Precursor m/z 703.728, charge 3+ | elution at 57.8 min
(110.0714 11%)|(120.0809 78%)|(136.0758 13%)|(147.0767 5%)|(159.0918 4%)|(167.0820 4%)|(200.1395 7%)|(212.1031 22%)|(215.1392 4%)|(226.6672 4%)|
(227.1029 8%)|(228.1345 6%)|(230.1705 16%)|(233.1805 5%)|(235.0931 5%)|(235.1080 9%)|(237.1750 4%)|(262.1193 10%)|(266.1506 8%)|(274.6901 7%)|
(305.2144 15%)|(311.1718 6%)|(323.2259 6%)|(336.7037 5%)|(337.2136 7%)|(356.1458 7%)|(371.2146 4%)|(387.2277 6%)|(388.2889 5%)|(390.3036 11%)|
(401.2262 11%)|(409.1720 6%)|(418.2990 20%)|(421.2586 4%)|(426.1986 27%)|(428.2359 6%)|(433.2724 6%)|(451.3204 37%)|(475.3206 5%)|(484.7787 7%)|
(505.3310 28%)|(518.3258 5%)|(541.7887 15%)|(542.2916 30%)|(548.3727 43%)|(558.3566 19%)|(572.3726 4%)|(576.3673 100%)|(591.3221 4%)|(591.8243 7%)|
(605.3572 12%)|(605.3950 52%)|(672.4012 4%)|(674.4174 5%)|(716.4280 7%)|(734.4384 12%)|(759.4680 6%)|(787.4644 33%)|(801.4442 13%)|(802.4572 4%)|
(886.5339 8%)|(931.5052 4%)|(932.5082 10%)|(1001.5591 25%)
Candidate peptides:
1. (+304.21)-ISAPNVDFNLEGPK(+304.21) [99%]
Modifications: a TMTpro tag on the N-terminus and a TMTpro tag on K14
Molecular formula: C83[13C]14H155N19[15N]4O28
Cleavages seen: 10 of 13
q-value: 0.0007
Protein match: Neuroblast differentiation-associated protein AHNAK (AHNAK, Q09666)
Observed mass: 2108.162 Da
Peak labels:
mz,ion
576.3673,b3
120.0809,imm(F)
605.3950,y3
548.3727,y2
451.3204,y1
787.4644,b5
505.3310,b2
426.1986,PNVD internal
1001.5591,b7
212.1031,PN internal
418.2990,b1
558.3566,b3-H2O
305.2144,tag ion
734.4384,y4
390.3036,a1
262.1193,FN internal
886.5339,b6
200.1395,NL-CO internal
716.4280,y4-H2O
274.6901,y2 2+
311.1718,PNV internal
228.1345,NL internal
759.4680,a5

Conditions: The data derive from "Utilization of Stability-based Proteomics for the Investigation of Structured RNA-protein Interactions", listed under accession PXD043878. Source species: Homo sapiens. Protease for the digest: trypsin. Which instrument and fragmentation? Orbitrap Exploris 480 and HCD.